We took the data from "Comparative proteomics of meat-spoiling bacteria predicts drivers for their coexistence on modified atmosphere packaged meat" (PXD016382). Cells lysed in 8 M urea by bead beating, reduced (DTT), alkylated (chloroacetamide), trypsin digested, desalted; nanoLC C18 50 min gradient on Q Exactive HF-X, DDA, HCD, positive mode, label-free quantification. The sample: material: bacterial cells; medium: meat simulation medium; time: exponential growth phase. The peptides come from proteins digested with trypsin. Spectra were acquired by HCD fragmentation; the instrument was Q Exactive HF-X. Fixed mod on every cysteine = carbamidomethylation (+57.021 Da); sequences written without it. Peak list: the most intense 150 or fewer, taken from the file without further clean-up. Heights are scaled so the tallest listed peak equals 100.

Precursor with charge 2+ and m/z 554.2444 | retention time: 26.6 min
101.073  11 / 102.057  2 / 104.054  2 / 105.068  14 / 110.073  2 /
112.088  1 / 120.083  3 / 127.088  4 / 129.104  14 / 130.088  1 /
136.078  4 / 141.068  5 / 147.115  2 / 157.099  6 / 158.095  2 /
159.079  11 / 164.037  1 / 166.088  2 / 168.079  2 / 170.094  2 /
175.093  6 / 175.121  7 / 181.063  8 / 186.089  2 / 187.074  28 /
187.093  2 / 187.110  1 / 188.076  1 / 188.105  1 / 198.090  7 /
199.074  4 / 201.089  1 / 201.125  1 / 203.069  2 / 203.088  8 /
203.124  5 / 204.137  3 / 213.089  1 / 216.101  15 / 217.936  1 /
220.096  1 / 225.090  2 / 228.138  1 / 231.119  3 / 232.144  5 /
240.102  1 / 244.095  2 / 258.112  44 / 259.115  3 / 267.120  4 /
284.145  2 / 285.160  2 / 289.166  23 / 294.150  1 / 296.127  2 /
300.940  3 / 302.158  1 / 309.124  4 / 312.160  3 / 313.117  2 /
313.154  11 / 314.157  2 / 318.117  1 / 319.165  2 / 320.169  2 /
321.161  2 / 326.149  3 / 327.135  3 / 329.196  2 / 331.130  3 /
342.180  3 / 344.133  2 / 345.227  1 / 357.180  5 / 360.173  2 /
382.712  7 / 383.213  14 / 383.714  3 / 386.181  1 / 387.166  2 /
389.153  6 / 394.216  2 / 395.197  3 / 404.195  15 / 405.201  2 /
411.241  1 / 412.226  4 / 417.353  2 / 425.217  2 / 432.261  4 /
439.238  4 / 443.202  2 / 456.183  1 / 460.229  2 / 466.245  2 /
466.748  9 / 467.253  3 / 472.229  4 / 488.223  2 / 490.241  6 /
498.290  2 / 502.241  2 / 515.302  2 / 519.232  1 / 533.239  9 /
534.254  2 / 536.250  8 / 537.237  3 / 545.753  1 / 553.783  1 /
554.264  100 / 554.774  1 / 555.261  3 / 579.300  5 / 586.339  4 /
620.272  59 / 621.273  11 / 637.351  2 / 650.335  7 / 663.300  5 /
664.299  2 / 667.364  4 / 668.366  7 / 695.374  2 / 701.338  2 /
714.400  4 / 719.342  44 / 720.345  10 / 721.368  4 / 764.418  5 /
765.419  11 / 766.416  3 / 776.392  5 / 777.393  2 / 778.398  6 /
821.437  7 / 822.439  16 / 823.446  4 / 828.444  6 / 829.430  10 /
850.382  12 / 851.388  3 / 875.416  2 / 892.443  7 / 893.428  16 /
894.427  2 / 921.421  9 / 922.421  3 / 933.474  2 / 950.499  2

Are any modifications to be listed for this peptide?
Modified: yes (deamidation on N8).

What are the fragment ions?
175.12 = y1 | 232.14 = y2 | 289.17 = y3 | 404.20 = y4 | 533.24 = y5 | 267.12 = y5^2+ | 620.27 = y6 | 719.34 = y7 | 360.17 = y7^2+ | 850.38 = y8 | 921.42 = y9 | 187.07 = b2 | 258.11 = b3 | 389.15 = b4 | 488.22 = b5 | 158.10 = y1-NH3 | 386.18 = y4-H2O | 387.17 = y4-NH3 | 701.34 = y7-H2O | 240.10 = b3-H2O | 159.08 = a2 | 460.23 = a5 | 175.09 = int(AM-CO) | 187.11 = int(VS) | 201.09 = int(EA) | 203.09 = int(AM) | 203.12 = int(MV-CO) | 231.12 = int(MV) | 302.16 = int(AMV) | 102.06 = imm(E) | 104.05 = imm(M) | 112.09 = imm(R-NH3) | 188.08 = b2 isotope | 259.12 = b3 isotope | 405.20 = y4 isotope | 621.27 = y6 isotope | 720.35 = y7 isotope | 851.39 = y8 isotope | 922.42 = y9 isotope

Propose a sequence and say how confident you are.
GEAMVSEN[+0.9840]GGR
Certainty: 99%

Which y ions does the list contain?
y1, y2, y3, y4, y5, y6, y7, y8 and y9.